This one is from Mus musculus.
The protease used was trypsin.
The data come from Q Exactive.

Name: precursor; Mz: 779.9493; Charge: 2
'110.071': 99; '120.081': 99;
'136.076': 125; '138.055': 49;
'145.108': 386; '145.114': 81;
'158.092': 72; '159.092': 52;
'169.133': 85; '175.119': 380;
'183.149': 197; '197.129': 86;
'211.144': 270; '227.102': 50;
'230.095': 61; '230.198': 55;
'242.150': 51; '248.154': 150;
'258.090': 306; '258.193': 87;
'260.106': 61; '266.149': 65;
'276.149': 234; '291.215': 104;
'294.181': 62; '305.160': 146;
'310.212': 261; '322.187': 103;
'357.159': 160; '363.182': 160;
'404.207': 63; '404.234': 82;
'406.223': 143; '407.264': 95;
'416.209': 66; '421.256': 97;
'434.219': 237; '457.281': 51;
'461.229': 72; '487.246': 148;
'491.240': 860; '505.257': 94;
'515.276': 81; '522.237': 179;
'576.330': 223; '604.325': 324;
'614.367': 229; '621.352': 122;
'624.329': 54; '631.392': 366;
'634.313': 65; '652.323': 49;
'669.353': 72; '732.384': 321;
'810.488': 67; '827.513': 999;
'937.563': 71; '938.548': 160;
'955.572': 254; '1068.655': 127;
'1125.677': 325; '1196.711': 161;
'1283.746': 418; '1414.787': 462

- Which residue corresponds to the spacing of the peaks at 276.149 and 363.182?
  That is a gap of 87.033, so it matches serine (S) (residue mass 87.032).

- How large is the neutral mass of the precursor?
  The value is 1557.884 Da, the product of (m/z − 1.00728) and 2.

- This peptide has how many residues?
  13 residues in total.

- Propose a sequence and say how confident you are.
    [+144.1021]-MSAGLQPVPIVFR 0.99

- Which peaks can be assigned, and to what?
  Imm-F = 120.08; tag ion = 145.11; y1-17 = 158.09; int. PV-28 = 169.13; y1 = 175.12; int. PI-28 = 183.15; int. PV = 197.13; int. PI = 211.14; int. LQ = 242.15; a1 = 248.15; b1 = 276.15; int. PVP = 294.18; y2-17 = 305.16; int. VPI = 310.21; y2 = 322.19; b2 = 363.18; a3 = 406.22; int. PVPI = 407.26; b3-18 = 416.21; y3 = 421.26; b3 = 434.22; int. PIVF = 457.28; b4 = 491.24; a5 = 576.33; b5 = 604.33; y5-17 = 614.37; y5 = 631.39; b6 = 732.38; y7-17 = 810.49; y7 = 827.51; y8-17 = 938.55; y8 = 955.57; y9 = 1068.66; y10 = 1125.68; y11 = 1196.71; y12 = 1283.75